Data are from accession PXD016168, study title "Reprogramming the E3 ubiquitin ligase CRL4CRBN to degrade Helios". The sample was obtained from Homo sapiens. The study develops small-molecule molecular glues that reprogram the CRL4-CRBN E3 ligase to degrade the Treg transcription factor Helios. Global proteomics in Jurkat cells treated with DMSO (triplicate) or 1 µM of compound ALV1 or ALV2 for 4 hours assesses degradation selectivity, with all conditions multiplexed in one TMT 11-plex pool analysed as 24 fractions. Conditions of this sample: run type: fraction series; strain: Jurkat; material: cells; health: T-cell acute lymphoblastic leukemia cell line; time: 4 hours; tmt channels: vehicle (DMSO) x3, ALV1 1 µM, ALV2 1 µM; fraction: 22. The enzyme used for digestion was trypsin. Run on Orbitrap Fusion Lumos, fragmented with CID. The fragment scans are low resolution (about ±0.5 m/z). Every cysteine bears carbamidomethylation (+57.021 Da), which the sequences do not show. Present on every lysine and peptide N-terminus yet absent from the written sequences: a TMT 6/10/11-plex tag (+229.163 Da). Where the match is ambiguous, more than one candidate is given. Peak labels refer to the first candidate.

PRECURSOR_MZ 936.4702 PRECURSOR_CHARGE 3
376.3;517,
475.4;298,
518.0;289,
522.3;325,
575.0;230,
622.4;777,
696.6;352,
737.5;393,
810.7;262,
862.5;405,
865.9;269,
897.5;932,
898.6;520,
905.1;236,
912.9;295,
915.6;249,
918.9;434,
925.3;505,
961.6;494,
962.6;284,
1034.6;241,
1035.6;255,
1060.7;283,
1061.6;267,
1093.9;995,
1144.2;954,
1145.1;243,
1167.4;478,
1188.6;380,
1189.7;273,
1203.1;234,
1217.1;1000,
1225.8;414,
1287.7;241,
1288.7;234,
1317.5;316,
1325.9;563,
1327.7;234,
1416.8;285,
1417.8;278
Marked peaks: [(376.3, "y1"), (475.4, "y2"), (518.0, "y6(2+)"), (522.3, "b2"), (575.0, "y7(2+)"), (622.4, "y3"), (696.6, "y9(2+)"), (737.5, "y4"), (810.7, "y11(2+)"), (862.5, "b5"), (897.5, "y5"), (898.6, "y5 13C"), (961.6, "b6"), (962.6, "b6 13C"), (1034.6, "y6"), (1060.7, "b7"), (1093.9, "b16(2+)"), (1167.4, "b17(2+)"), (1188.6, "b8"), (1189.7, "b8 13C"), (1287.7, "b9"), (1288.7, "b9 13C"), (1416.8, "b10"), (1417.8, "b10 13C")]
Proposed peptide: Q(+0.98)YPWGVVQVENENHCDFVK
Probability: 0.95
Modifications: deamidation on Q1
Chemical formula: C121[13C]8H189N29[15N]2O37S
Error: +3.5 ppm
Bond coverage: 14 of 18
Measured neutral mass: 2806.389 Da